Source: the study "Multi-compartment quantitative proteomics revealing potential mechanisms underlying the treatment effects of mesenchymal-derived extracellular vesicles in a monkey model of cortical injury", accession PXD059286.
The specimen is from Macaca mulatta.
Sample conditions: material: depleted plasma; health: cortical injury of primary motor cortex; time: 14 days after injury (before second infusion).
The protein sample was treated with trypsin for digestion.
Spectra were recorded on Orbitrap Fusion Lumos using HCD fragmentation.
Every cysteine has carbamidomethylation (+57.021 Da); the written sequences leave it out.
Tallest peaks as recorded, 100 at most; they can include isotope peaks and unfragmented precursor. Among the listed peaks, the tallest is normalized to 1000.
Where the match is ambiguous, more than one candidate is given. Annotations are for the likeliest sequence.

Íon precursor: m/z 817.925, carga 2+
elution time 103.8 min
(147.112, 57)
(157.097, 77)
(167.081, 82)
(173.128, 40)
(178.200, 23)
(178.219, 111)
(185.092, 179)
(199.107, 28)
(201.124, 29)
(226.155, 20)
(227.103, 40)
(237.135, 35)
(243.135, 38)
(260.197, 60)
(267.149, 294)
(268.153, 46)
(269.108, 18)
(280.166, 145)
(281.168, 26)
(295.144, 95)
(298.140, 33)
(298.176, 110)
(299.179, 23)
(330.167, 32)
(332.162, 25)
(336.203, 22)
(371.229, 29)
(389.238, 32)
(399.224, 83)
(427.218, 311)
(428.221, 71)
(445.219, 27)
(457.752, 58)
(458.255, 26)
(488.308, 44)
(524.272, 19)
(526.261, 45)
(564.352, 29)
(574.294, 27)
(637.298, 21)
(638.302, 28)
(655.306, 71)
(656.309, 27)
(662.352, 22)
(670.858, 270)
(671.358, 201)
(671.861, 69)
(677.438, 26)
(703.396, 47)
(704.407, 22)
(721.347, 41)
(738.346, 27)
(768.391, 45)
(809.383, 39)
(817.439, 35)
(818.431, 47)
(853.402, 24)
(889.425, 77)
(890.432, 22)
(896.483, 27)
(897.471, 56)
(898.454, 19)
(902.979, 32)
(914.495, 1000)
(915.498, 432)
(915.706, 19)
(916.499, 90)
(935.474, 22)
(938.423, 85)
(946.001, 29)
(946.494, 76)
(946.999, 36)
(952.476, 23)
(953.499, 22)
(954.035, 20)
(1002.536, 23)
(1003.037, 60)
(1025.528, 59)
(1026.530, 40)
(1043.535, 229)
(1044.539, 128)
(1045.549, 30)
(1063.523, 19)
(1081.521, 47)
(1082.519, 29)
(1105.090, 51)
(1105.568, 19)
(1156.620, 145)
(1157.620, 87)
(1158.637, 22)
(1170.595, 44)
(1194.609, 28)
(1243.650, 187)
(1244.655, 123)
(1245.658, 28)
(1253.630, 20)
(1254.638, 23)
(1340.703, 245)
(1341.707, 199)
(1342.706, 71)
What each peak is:
147.112: y1
260.197: y2
389.238: y3
488.308: y4
703.396: y6
914.495: y8
457.752: y8^2+
1043.535: y9
1156.620: y10
1243.650: y11
1340.703: y12
670.858: y12^2+
295.144: b2
721.347: b6
371.229: y3-18
896.483: y8-18
897.471: y8-17
1025.528: y9-18
662.352: y12-17^2+
574.294: b5-18
267.149: a2
157.097: internal PS-28
167.081: internal PS-18
173.128: internal SL-28
185.092: internal PS
199.107: internal EP-28
201.124: internal SL
227.103: internal EP
243.135: internal LE
280.166: internal PSL-18
298.176: internal PSL
330.167: internal SLE
332.162: internal FPS
427.218: internal PSLE
524.272: internal PSLEP
526.261: internal PNSQV
655.306: internal PNSQVE
268.153: a2 M+1
281.168: internal PSL-18 M+1
299.179: internal PSL M+1
428.221: internal PSLE M+1
458.255: y8^2+ M+1
656.309: internal PNSQVE M+1
671.358: y12^2+ M+1
671.861: y12^2+ M+2
915.498: y8 M+1
916.499: y8 M+2
1026.530: y9-18 M+1
1044.539: y9 M+1
1045.549: y9 M+2
1157.620: y10 M+1
1244.655: y11 M+1
1245.658: y11 M+2
1341.707: y12 M+1
1342.706: y12 M+2
Top hit: FFPSLEPNSQVELK 0.99
Molecular formula: C76H115N17O23
Monoisotopic mass: 1633.8352 Da
Explained intensity: 79%
Protein match: Complement C3 (LOC714514, A0A5F7ZKP5)
Species: Macaca mulatta
Measured neutral mass: 1633.835 Da
Order taken from the database: P7-N8, S9-Q10